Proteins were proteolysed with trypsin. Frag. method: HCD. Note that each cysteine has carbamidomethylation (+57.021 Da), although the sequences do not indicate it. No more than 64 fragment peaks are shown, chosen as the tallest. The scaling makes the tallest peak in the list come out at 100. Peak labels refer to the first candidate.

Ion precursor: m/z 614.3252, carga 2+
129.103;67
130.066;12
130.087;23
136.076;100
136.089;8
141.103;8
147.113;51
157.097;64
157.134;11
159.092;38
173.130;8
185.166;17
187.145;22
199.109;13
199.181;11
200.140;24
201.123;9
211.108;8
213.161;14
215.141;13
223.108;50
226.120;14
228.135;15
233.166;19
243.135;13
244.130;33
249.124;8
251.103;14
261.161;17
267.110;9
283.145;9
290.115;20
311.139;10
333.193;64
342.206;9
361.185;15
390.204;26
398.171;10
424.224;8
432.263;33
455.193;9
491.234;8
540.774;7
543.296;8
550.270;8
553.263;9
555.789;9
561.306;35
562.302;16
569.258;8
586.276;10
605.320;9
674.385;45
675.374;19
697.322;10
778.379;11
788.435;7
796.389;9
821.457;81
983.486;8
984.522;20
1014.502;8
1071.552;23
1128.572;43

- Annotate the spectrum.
  y1 +K = 147.11, y2 +W = 333.19, y3 +V = 432.26, y4 +E = 561.31, y5 +I = 674.39, y6 +F = 821.46, y7 +Y = 984.52, y8 +S = 1071.55, y9 +G = 1128.57, b2 +VG = 157.10, b3 +S = 244.13, b7 = 796.39, y1-17 = 130.09, y4-18 = 543.30, y9-18^2 = 555.79, b3-18 = 226.12, b7-18 = 778.38, a2 = 129.10, p-18^2 = 605.32, IE-28 internal = 215.14, SY-28 internal = 223.11, FI-28 internal = 233.17, IE internal = 243.14, SY internal = 251.10, FI internal = 261.16, YF-28 internal = 283.15, YF internal = 311.14, IEV internal = 342.21, FIE internal = 390.20, SYF internal = 398.17, YFI internal = 424.22, GSYF internal = 455.19, YFIE internal = 553.26, immonium Y = 136.08, immonium W = 159.09

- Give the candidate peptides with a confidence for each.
  VGSYFIEVWK, very strong

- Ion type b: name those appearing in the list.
  b2, b3 and b7.

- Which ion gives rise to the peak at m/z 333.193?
  The ion observed at m/z 333.193 is y2. It represents the last 2 residues (WK), charge 1+.

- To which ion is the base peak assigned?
  Identity of m/z 136.076: immonium Y - the immonium ion of tyrosine.